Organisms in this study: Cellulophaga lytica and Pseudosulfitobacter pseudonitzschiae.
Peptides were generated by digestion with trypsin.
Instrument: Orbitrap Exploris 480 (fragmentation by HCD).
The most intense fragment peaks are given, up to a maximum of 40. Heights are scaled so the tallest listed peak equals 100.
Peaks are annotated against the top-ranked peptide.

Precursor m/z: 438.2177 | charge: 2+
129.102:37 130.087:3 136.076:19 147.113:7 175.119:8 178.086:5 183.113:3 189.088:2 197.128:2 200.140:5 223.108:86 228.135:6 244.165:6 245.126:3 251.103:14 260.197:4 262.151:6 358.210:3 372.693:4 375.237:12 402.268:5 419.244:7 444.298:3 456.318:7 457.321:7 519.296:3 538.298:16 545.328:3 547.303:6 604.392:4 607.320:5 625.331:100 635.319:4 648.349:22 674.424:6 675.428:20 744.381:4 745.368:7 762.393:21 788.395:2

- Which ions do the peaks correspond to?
  136.076: Y immonium | 175.119: y1 | 223.108: a2 | 245.126: y2-NH3 | 251.103: b2 | 262.151: y2 | 358.210: y3-NH3 | 375.237: y3 | 538.298: y4 | 607.320: y5-H2O | 625.331: y5 | 788.395: y6

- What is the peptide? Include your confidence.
  SYSYLSR
Confidence in the match: 99%
Lower-ranked matches: -
Another precursor seems to contribute: INTQMLR (2+), giving 228.135: b2 | 419.244: y3 | 547.303: y4 | 648.349: y5 | 762.393: y6